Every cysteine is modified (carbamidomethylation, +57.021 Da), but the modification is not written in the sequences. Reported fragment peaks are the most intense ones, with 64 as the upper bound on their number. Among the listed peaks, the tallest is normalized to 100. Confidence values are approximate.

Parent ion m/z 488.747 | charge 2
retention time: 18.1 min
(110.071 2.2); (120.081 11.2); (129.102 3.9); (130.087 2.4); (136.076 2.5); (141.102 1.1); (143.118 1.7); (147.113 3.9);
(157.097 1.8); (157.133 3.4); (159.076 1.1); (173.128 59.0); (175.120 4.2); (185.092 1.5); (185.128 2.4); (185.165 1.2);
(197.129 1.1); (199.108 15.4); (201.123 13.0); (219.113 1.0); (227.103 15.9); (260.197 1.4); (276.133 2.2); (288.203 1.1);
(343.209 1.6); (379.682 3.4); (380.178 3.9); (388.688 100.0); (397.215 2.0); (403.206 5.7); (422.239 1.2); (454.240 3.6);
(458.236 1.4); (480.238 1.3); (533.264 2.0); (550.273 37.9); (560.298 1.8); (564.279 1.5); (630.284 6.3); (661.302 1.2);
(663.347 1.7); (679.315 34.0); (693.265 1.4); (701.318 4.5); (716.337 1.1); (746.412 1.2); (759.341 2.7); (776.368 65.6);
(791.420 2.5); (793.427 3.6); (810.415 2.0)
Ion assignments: 175.120 is y1 +R, 403.206 is y3 +NN, 550.273 is y4 +F, 679.315 is y5 +E, 776.368 is y6 +P, 388.688 is y6^2, 201.123 is b2 +SL, 661.302 is y5-H2O, 759.341 is y6-NH3, 379.682 is y6-H2O^2, 380.178 is y6-NH3^2, 173.128 is a2, 480.238 is precursor-NH3^2, 199.108 is int(PE-CO), 227.103 is int(PE), 120.081 is immonium F
Peptide: SLPEFNNR
Match probability: 99%
Modifications: none
Theoretical neutral mass: 975.4774 Da
Intensity explained: 83%
Bond coverage: 5 of 7
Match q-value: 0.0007
Neutral mass: 975.479 Da

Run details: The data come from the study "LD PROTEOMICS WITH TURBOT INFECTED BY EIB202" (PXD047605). This one is from Scophthalmus maximus. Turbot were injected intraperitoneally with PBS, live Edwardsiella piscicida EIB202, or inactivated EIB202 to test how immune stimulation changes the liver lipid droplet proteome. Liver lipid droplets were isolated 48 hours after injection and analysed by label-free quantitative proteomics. Recorded for this sample: material: liver lipid droplets; time: 48 hours post-injection; treatment: PBS injection (control). Protease: trypsin. Instrument and fragmentation method: Q Exactive HF, HCD.